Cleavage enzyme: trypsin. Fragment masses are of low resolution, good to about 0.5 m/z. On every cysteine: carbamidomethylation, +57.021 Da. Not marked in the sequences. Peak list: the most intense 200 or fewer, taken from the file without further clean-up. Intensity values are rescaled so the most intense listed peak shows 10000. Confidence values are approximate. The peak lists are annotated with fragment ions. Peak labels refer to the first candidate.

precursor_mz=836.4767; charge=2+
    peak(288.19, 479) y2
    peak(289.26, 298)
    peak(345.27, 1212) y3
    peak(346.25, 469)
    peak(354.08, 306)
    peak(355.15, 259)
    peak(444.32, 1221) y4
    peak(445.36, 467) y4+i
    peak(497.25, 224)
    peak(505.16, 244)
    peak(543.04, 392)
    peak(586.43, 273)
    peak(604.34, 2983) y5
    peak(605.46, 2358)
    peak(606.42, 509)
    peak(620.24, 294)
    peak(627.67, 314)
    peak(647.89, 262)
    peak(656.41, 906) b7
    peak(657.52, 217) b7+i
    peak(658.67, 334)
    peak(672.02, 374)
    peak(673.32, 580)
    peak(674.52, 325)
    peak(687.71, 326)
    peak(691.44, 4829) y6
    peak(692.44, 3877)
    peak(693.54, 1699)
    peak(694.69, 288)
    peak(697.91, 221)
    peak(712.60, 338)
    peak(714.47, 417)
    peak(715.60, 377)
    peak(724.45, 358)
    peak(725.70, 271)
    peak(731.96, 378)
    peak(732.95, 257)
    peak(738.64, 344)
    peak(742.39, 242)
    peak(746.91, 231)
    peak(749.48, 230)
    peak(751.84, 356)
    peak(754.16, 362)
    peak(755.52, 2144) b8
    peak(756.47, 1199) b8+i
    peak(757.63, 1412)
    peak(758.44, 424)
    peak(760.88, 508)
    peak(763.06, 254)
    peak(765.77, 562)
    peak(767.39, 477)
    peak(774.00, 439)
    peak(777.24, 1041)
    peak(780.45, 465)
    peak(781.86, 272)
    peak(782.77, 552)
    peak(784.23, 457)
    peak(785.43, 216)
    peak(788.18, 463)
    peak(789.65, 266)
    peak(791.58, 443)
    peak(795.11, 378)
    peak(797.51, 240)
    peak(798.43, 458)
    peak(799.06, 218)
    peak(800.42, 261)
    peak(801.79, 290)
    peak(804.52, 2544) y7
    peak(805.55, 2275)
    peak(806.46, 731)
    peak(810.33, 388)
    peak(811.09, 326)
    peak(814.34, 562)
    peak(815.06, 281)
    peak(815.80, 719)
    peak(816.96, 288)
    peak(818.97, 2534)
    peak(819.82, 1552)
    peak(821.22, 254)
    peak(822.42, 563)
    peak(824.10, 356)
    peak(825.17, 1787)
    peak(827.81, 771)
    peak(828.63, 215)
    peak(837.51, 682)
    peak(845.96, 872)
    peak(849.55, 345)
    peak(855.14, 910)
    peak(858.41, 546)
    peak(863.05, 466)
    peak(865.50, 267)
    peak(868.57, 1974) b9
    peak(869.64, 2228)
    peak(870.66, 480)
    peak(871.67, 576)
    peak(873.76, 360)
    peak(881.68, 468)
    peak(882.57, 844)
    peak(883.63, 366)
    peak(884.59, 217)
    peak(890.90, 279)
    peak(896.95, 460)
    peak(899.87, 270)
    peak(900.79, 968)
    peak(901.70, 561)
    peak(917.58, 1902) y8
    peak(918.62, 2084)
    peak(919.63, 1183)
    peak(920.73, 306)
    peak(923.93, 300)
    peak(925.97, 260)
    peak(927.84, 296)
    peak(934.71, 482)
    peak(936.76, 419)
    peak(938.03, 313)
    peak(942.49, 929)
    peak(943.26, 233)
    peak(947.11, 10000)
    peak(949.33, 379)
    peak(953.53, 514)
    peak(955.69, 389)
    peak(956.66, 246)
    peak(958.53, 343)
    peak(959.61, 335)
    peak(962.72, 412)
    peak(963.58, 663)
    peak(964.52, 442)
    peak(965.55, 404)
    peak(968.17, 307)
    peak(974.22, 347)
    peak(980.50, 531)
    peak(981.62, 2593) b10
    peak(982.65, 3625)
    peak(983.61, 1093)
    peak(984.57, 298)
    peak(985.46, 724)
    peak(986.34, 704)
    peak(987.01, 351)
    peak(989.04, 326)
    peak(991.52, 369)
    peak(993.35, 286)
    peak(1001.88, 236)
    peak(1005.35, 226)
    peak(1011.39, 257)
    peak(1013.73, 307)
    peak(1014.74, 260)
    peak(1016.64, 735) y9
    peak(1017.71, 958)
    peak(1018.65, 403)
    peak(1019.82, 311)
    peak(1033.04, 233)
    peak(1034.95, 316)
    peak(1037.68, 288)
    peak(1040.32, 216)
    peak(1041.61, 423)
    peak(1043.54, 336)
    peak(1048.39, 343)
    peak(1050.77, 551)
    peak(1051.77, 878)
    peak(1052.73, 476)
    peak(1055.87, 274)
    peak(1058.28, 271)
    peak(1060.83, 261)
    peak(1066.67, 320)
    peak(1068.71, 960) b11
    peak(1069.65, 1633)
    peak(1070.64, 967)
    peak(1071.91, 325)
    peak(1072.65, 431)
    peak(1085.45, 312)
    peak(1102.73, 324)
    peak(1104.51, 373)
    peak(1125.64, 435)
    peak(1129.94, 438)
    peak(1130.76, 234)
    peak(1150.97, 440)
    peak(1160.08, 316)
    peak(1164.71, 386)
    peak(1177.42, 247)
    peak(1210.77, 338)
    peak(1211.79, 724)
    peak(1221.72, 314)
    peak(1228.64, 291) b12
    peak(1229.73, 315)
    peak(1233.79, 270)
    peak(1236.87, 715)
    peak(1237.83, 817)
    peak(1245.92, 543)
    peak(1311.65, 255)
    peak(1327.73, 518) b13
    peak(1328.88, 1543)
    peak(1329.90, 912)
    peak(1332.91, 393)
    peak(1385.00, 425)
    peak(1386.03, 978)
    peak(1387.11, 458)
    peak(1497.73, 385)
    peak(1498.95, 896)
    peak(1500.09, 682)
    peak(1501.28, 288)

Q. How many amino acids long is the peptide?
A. It contains 16 residues.

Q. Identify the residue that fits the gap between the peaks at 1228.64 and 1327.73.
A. Gap: 99.09 | Match: valine (V) | Residue mass: 99.07

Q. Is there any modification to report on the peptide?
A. No, there is none to report.

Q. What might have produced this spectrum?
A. {"AGVISDLVLLSCVGIR": "99%"}